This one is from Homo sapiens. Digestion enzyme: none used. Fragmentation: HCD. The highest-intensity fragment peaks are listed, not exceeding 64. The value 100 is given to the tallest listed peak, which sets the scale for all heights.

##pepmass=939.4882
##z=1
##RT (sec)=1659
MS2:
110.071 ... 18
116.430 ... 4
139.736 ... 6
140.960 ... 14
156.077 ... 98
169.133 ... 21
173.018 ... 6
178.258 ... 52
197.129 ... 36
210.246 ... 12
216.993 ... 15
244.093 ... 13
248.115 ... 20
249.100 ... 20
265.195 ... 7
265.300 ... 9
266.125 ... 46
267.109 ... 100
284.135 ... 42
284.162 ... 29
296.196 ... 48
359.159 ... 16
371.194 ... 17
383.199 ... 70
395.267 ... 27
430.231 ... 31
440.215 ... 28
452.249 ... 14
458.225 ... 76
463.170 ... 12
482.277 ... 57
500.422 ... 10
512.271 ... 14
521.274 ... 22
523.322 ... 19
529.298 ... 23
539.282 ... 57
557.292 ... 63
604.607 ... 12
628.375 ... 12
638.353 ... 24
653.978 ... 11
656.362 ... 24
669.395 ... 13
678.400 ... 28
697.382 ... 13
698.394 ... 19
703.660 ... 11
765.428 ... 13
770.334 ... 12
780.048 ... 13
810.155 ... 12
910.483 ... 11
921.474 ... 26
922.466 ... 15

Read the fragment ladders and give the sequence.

The precursor appears at m/z 939.4882 with charge 1+; its neutral mass is 938.481 Da.

y-ion series, C-terminus onward, starting at 19.018 (water plus a proton):
y1 156.077: +137.059 = H
y2 284.135: +128.058 = Q
y3 383.199: +99.064 = V
y4 482.277: +99.078 = V
y6 678.400: +196.123 = a gap (could be P + V, in either order)
y7 765.428: +87.028 = S
Taking the last y ion from MH+ leaves 174.06 = a gap (could be A + C, or S + S, in either order)

b ladder from the N-terminus, baseline proton = 1.007:
b? 359.159: +358.152 = a gap, left open
b? 458.225: +99.066 = V
b? 557.292: +99.067 = V
b? 656.362: +99.070 = V
How far from the last b ion to MH+ minus water? 265.12 = a gap (could be H + Q, in either order)

Between the cleavages of b 359.159 and y 678.400, by the precursor mass: 97.06 = P

Combined: {174.06}SPVVVQH. These steps give only the mass of each gap.

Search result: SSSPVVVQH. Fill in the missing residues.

- SS: calculated 174.064, observed 174.06
Its calculated mass is 938.482 Da, and the precursor gives 938.481.

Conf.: 0.99
Peak labels:
y1: 156.077
b5: 458.225
y3: 383.199
b6: 557.292
y4: 482.277
b6-H2O: 539.282
internal PVV: 296.196
y2-H2O: 266.125
y2: 284.135
internal PV: 197.129
a5: 430.231
internal SPV: 284.162
b5-H2O: 440.215
y6: 678.400
internal PVVV: 395.267
prec-H2O: 921.474
b7: 656.362
b7-H2O: 638.353
a6: 529.298
internal PV-CO: 169.133
internal PVVVQ: 523.322
immonium H: 110.071
internal SSPV: 371.194
b4: 359.159
prec-NH3: 922.466
y7: 765.428